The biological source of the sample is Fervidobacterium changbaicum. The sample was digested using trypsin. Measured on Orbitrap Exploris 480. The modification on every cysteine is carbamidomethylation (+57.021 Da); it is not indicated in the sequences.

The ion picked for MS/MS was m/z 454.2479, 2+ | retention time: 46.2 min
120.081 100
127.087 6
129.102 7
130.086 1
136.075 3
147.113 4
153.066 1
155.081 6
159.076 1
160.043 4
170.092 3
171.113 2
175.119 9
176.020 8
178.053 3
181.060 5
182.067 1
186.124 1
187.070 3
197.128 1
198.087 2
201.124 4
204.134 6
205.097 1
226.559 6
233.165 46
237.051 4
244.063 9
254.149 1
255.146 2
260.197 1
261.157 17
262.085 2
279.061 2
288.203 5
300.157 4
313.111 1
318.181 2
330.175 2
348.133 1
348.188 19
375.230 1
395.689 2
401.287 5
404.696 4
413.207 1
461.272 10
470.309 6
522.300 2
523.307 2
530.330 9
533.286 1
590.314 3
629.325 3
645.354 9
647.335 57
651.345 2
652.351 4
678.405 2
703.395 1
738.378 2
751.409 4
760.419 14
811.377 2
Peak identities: 120.08 imm(F) | 129.10 y1-H2O | 130.09 y1-NH3 | 147.11 y1 | 159.08 int(GE-CO) | 171.11 int(LG) | 186.12 y2-H2O | 187.07 int(GE) | 201.12 int(LS) | 204.13 y2 | 233.17 a2 | 261.16 b2 | 300.16 int(LGE) | 318.18 b3 | 330.18 y4-H2O | 348.19 y4 | 461.27 y5 | 590.31 y6 | 629.33 b6-H2O | 647.34 b6 | 760.42 y8
Proposed peptide: FLGELSGGK
Estimated probability: 0.99
PTMs: none; Molecular formula: C41H66N10O13; Bond coverage: 8 of 8; Neutral mass: 906.481 Da; Order taken from the database: none